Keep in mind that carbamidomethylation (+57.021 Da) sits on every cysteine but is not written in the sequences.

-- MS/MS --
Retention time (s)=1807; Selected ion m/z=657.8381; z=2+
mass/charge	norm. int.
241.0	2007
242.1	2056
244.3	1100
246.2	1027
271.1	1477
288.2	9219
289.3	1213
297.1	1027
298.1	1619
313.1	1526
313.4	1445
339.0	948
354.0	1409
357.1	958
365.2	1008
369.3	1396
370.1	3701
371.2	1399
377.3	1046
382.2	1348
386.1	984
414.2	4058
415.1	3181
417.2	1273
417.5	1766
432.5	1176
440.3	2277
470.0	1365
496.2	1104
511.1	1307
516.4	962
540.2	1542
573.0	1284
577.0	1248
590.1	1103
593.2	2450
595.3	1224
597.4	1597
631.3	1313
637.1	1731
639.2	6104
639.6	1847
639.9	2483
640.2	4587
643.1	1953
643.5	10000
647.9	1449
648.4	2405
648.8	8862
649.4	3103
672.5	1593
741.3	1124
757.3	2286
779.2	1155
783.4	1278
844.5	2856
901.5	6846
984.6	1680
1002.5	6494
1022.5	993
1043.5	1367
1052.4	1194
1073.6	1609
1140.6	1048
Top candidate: GIAATGSNPNSVAR
Est. probability: 99%
Calculated mass: 1313.6688 Da | Mass error: -5.4 ppm | Bond coverage: 9 of 13 | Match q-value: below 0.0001 | Protein's organism: Prymnesium parvum | Residues whose order the peaks leave open: G1-I2, P9-V12
Fragment annotation: 246.2 -> y_2 +AR, 643.5 -> y_6, 757.3 -> y_7 +N, 844.5 -> y_8 +S, 901.5 -> y_9 +G, 1002.5 -> y_10 +T, 1073.6 -> y_11 +A, 573.0 -> y_12²⁺ +A, 242.1 -> b_3 +GIA, 313.1 -> b_4 +A, 414.2 -> b_5 +T, 672.5 -> b_8 +GSN, 1140.6 -> b_13, 540.2 -> b_7-H2O, 386.1 -> a_5, 648.8 -> p-H2O²⁺

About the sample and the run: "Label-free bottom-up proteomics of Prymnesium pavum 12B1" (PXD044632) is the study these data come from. Biological source: Prymnesium parvum. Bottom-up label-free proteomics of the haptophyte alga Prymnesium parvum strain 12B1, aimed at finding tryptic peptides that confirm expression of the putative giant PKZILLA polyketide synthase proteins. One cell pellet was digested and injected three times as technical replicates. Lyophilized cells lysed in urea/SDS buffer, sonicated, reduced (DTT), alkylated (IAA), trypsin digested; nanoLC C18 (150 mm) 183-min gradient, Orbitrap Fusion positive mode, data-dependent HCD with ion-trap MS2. Sample details: strain: 12B1; material: lyophilized cell pellet; extract: tryptic peptides (urea/SDS lysate). Protease for the digest: trypsin. Run on Orbitrap Fusion, fragmented with CID. Fragment tolerance: 0.5 m/z.